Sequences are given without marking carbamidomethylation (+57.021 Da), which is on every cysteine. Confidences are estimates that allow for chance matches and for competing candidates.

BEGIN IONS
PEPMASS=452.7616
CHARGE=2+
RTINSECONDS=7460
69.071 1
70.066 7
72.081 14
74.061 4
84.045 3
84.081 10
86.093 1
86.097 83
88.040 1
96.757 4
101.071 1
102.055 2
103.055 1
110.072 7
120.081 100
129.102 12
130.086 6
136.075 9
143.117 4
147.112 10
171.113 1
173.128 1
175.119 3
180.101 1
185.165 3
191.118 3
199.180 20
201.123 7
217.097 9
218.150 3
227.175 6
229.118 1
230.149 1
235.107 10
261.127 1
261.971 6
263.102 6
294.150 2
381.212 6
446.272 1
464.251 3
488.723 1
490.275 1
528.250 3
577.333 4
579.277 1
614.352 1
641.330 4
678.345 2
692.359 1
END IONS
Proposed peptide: LLVGDIM(ox)K, 95%
Formula: C40H73N9O12S | Precursor error: -1.4 ppm | Intensity explained: 43% | Bond coverage: 4 of 7 | Source protein: V-type proton ATPase subunit D (TRIADDRAFT_63587, B3RJZ5) | Residues the ladder does not order: G4-I6
Annotation:
| m/z | ion |
|---|---|
| 86.097 | immonium L/I |
| 199.180 | a(2) |
| 72.081 | immonium V |
| 129.102 | y(1)-H2O |
| 84.081 | immonium K-NH3 |
| 147.112 | y(1) |
| 130.086 | y(1)-NH3 |
| 227.175 | b(2) |
| 678.345 | y(6) |
| 294.150 | y(2) |
| 88.040 | immonium D |
| 614.352 | y(6)-CH4SO |
| 230.149 | y(2)-CH4SO |
| 579.277 | y(5) |

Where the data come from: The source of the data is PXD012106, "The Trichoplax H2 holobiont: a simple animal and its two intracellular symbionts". The sample was taken from Trichoplax sp. H2. Sample details: material: whole animals. Cleavage enzyme: trypsin. Recorded with HCD fragmentation (instrument: Q Exactive).